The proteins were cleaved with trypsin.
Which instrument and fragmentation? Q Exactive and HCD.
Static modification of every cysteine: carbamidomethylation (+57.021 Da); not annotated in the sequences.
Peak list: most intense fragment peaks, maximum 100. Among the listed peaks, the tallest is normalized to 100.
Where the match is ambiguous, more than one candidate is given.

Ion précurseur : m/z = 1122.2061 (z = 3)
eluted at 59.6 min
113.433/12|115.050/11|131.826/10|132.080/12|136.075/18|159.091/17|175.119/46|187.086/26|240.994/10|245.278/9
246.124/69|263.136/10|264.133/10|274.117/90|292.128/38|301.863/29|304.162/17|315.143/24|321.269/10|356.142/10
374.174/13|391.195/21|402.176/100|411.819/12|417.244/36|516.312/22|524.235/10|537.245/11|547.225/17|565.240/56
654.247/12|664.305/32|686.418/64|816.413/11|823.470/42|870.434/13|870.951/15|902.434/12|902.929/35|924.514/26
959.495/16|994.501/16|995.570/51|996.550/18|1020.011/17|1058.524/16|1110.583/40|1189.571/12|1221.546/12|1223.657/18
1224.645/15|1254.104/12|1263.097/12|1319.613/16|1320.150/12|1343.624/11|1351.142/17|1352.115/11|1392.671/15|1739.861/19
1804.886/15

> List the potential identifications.
SWQYVLEDNQNAIGDFNM[+15.9949]IDATHGLVIER (99%)

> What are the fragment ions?
immonium Y 136.075
immonium W 159.091
y1+ 175.119
a2+ 246.124
internal-YV 263.136
internal-QY-CO 264.133
b2+ 274.117
internal-QY 292.128
y2+ 304.162
internal-WQ 315.143
internal-QYV 391.195
b3+ 402.176
y3+ 417.244
y4+ 516.312
a4+ 537.245
b4-H2O+ 547.225
b4+ 565.240
b5+ 664.305
y6+ 686.418
y14++ 816.413
y7+ 823.470
y16-CH4SO++ 870.434
y16++ 902.434
y8+ 924.514
y18++ 994.501
y9+ 995.570
y10+ 1110.583
y11+ 1223.657
y24++ 1351.142
y16-CH4SO+ 1739.861

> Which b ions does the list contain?
b2, b3, b4 and b5.

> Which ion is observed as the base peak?
That peak, m/z 402.176, is b3+: the first 3 residues (SWQ), charge 1+.

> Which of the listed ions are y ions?
y1, y2, y3, y4, y6, y7, y8, y9, y10, y11, y14, y16, y18 and y24.